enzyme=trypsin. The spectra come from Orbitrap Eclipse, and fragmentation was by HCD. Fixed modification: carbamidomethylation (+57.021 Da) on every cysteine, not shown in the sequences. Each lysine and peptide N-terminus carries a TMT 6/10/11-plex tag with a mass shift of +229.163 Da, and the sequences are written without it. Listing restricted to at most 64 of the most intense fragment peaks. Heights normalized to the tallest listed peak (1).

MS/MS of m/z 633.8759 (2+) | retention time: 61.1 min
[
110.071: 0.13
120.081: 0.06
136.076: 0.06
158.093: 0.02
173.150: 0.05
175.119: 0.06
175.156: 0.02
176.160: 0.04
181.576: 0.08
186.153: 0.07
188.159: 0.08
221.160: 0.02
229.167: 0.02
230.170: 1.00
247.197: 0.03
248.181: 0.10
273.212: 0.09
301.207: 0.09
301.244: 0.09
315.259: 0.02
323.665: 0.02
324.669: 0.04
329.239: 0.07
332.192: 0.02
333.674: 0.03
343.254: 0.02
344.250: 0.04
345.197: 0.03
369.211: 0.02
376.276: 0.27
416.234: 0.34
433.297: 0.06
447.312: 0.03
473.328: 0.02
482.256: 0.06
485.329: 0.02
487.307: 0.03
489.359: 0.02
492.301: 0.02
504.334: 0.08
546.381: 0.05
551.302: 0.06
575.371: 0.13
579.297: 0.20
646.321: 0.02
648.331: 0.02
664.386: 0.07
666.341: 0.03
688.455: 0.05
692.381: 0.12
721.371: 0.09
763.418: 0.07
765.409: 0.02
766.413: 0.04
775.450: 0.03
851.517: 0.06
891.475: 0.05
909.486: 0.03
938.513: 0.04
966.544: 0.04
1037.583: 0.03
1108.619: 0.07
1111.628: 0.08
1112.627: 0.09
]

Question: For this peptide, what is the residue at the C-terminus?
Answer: Lysine (K).

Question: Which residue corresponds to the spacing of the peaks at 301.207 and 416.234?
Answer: Gap of 115.027 observed, consistent with residue mass 115.027 for aspartate (D).

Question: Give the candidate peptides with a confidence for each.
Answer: ADYLAQK
ID confidence: 0.99

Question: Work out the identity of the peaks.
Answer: 136.076 [Imm-Y]; 230.170 [cleaved tag]; 273.212 [a1]; 301.207 [b1]; 376.276 [y1]; 416.234 [b2]; 487.307 [y2-NH3]; 504.334 [y2]; 551.302 [a3]; 575.371 [y3]; 579.297 [b3]; 664.386 [a4]; 688.455 [y4]; 692.381 [b4]; 763.418 [b5]; 851.517 [y5]; 891.475 [b6]; 966.544 [y6]

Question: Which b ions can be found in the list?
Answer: b1, b2, b3, b4, b5 and b6.

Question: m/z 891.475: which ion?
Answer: m/z 891.475 is due to b6, that is, the first 6 residues (ADYLAQ), charge 1+.

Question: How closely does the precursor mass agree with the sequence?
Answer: Calc. m/z 633.8765, error -1.0 ppm.